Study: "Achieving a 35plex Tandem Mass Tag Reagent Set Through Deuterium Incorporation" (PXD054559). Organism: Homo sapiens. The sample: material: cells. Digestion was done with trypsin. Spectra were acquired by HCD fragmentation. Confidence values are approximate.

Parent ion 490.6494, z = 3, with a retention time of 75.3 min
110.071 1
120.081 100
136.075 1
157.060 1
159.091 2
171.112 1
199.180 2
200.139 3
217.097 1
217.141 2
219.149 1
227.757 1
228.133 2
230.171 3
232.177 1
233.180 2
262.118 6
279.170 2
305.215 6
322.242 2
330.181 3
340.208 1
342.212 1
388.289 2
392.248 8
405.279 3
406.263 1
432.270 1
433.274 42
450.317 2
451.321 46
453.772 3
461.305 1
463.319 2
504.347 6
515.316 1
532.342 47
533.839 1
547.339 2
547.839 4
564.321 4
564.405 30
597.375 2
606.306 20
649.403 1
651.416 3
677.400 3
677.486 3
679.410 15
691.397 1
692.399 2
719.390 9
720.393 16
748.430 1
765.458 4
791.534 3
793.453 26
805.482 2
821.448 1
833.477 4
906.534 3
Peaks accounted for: 120.08 imm(F) | 532.34 b2 | 451.32 y1 | 433.27 b1 | 564.41 y2 | 793.45 b4 | 679.41 b3 | 262.12 internal-FN | 504.35 a2 | 305.22 intact tag | 765.46 a4 | 651.42 a3 | 677.49 y3 | 405.28 a1 | 200.14 internal-NL-CO | 791.53 y4 | 906.53 b5 | 228.13 internal-NL | 515.32 b2-NH3
Putative peptide: [TMTpro]-QVFNLLK[TMTpro]
Confidence: confident, 99%
Molecular formula: C57[13C]14H118N12[15N]4O16 | Precursor mass error: +0.1 ppm | Bond coverage: 6 of 6 | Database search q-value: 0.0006 | Source protein: Diacylglycerol kinase alpha (DGKA, P23743) | Taxon: Homo sapiens